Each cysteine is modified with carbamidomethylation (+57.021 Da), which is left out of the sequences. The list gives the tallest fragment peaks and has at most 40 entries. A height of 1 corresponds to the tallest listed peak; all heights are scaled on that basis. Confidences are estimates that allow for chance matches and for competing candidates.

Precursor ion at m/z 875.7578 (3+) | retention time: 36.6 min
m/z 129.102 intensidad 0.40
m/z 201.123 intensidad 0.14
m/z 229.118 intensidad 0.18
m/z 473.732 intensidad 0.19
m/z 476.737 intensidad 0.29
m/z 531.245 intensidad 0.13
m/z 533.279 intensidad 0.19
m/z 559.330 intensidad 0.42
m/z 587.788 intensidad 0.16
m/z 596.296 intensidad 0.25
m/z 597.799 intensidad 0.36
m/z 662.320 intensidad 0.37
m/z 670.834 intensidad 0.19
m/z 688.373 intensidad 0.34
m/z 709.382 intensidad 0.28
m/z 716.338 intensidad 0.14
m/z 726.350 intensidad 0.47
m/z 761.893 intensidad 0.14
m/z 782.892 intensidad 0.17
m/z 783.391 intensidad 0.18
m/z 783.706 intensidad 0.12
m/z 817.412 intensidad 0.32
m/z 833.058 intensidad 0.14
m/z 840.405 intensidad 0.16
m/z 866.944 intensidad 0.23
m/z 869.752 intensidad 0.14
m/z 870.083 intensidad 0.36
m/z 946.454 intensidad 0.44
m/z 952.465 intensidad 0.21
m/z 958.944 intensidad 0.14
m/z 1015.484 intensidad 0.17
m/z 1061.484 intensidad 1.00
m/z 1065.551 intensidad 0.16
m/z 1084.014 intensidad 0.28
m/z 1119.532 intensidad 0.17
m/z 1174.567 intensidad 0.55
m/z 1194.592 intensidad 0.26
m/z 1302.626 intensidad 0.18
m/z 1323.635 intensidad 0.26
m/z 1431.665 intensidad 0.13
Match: KMQAHIQDLEEQLDEEEGARQK
Confidence: 99%
Modified residues: none
Error: +0.6 ppm
Share of listed intensity explained: 93%
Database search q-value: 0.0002
Source protein: Myosin-10 (MYH10, P35580)
Protein positions: 947-968
Organism: Homo sapiens
Measured neutral mass: 2624.252 Da
Residues whose order the peaks leave open: M2-Q3, Q7-D8, G18-K22
Peak assignments:
559.330,y5
688.373,y6
817.412,y7
946.454,y8
473.732,y8++
1061.484,y9
531.245,y9++
1174.567,y10
587.788,y10++
1302.626,y11
1431.665,y12
716.338,y12++
958.944,y16++
1015.484,y17++
1084.014,y18++
1119.532,y19++
833.058,y21+++
596.296,b5
709.382,b6
952.465,b8
476.737,b8++
1065.551,b9
533.279,b9++
1194.592,b10
597.799,b10++
1323.635,b11
662.320,b11++
726.350,b12++
782.892,b13++
840.405,b14++
129.102,y1-H2O
869.752,prec-H2O+++
870.083,prec-NH3+++
201.123,int. DL-CO
229.118,int. DL
783.391,b13++ iso1

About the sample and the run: Source organism: Homo sapiens. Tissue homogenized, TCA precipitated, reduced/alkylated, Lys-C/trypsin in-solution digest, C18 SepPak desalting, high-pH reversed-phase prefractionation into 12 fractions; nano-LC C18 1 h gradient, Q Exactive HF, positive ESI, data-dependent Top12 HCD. The sample: material: right atrium biopsy; clinical group: mitral valve regurgitation; fraction: 1. The proteins had been digested by trypsin. Method used for fragmentation: HCD.